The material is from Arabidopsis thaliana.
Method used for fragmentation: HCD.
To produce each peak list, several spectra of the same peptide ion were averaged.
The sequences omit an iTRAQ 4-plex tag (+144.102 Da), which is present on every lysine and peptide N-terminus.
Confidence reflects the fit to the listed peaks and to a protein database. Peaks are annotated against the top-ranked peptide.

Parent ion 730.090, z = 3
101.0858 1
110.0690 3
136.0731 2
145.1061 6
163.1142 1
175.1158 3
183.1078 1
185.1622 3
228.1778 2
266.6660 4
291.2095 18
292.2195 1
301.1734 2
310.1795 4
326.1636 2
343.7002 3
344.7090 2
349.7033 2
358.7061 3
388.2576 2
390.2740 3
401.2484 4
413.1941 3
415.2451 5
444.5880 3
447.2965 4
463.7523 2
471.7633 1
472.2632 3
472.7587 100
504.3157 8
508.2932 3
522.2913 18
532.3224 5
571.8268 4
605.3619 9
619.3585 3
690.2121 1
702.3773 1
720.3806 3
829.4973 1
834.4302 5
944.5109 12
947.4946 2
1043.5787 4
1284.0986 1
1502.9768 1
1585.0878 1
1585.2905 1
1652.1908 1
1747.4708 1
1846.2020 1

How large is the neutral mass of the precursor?
Take the m/z, subtract 1.00728, multiply what remains by 3, and you get 2187.248 Da.

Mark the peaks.
291.21 y1 +K, 390.27 y2 +V, 447.30 y3 +G, 504.32 y4 +G, 605.36 y5 +T, 720.38 y6 +D, 834.43 y7 +N, 532.32 b2 +KD, 266.67 b2^2, 619.36 b3 +S, 310.18 b3^2, 358.71 b4^2 +P, 829.50 b5 +L, 415.25 b5^2, 944.51 b6 +D, 472.76 b6^2, 1043.58 b7 +V, 522.29 b7^2, 571.83 b8^2 +V, 702.38 y6-18, 301.17 b3-18^2, 349.70 b4-18^2, 463.75 b6-18^2, 326.16 PLD internal, 413.19 DSPL internal, 145.11 cleaved tag

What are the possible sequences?
#1 KDSPLDVVVINDTGGVK: almost certain

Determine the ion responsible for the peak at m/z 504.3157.
m/z 504.3157 = y4; the last 4 residues (GGVK), charge 1+.